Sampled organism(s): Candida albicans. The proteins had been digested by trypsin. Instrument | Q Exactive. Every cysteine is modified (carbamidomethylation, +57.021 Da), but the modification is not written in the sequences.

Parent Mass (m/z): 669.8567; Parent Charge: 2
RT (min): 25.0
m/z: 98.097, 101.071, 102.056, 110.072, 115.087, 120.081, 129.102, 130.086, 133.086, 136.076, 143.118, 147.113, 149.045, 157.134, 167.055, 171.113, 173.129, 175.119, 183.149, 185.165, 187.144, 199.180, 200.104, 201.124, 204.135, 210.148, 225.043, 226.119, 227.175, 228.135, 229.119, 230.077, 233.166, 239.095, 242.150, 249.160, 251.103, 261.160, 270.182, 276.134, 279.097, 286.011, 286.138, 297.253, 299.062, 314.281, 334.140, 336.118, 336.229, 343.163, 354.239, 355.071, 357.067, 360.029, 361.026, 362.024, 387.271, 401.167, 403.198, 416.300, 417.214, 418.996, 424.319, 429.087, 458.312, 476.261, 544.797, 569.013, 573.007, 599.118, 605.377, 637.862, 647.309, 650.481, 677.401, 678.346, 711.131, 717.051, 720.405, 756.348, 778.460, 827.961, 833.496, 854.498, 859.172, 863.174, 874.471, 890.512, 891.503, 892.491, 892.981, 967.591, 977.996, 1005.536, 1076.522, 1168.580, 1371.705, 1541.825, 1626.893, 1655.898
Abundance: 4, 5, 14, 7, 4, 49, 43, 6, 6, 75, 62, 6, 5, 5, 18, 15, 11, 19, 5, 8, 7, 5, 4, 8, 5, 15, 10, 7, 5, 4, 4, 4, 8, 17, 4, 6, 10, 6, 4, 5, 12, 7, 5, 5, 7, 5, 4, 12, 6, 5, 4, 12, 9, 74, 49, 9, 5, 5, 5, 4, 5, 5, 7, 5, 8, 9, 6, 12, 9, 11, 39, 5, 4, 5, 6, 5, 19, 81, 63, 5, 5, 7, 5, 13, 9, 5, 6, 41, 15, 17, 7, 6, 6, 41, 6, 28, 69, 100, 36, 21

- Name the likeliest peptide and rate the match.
    GIYDGIDFALVR (99%)

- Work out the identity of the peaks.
    136.08 immonium Y
  720.41 y6
  143.12 a2
  120.08 immonium F
  890.51 y8
  1005.54 y9
  605.38 y5
  175.12 y1
  171.11 b2
  336.12 int. YDG
  458.31 y4
  401.17 int. DGID
  833.50 y7
  387.27 y3
  286.14 int. DGI
  334.14 int. DFA

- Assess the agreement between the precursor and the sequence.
  Taking 669.8563 as the calculated m/z, the error equals +0.7 ppm.

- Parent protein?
  Isocitrate dehydrogenase [NAD] subunit 1, mitochondrial (IDH1, A0A1D8PEM5), residues 136 to 147.

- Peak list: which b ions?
  b2.